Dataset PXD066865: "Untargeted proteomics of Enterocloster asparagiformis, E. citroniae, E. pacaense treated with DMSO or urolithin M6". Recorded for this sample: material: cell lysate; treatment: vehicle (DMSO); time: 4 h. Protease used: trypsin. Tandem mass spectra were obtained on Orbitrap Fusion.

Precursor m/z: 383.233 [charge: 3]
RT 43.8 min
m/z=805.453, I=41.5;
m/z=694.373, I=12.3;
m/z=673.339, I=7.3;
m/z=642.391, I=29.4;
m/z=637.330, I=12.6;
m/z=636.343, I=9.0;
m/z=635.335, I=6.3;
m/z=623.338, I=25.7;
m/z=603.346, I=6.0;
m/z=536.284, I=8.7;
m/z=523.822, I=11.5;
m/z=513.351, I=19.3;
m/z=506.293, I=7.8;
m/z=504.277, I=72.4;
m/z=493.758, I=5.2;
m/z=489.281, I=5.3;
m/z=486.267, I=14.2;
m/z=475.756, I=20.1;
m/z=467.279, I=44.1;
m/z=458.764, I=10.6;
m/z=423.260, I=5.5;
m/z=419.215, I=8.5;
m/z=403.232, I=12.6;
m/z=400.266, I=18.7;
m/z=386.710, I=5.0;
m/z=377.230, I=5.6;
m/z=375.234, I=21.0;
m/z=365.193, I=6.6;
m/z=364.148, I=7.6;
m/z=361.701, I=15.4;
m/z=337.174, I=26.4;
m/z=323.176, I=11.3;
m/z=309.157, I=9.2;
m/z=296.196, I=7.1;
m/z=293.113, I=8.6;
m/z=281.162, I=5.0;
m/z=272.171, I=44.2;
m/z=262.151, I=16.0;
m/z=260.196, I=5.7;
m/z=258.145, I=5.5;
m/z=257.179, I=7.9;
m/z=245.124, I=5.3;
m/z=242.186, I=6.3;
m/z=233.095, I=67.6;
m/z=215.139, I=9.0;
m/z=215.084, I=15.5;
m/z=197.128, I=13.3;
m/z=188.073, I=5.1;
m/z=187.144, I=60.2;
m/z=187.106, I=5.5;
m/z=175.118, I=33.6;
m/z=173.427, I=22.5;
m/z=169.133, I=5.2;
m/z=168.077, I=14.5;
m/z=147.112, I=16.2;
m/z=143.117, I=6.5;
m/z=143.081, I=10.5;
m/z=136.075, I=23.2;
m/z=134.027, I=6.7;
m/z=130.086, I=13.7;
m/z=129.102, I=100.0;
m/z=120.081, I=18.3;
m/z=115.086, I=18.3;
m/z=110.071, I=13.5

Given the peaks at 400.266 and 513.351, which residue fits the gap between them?
Here the gap is 113.085, a match for leucine or isoleucine (L/I) with its residue mass of 113.084.

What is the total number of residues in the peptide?
9 amino acid residues.

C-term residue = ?
R, arginine.

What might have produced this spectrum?
TLKYEIKPR
Match probability: 99%
Other candidates: nothing close

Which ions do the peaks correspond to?
  136.075 imm(Y)
  175.118 y1
  187.144 a2
  197.128 b2-H2O
  215.139 b2
  257.179 y4++
  272.171 y2
  377.230 precursor-H2O+++
  400.266 y3
  403.232 y6++
  458.764 y7-NH3++
  467.279 y7++
  506.293 b4
  513.351 y4
  523.822 y8++
  635.335 b5
  642.391 y5
  805.453 y6

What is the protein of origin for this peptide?
UDP-glucose 4-epimerase (galE, A0ABV1DDZ0, Enterocloster hominis), residues 283 to 291.

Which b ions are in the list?
b2, b4 and b5.

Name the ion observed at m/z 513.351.
m/z 513.351 is labelled y4, which refers to the last 4 residues (IKPR), charge 1+.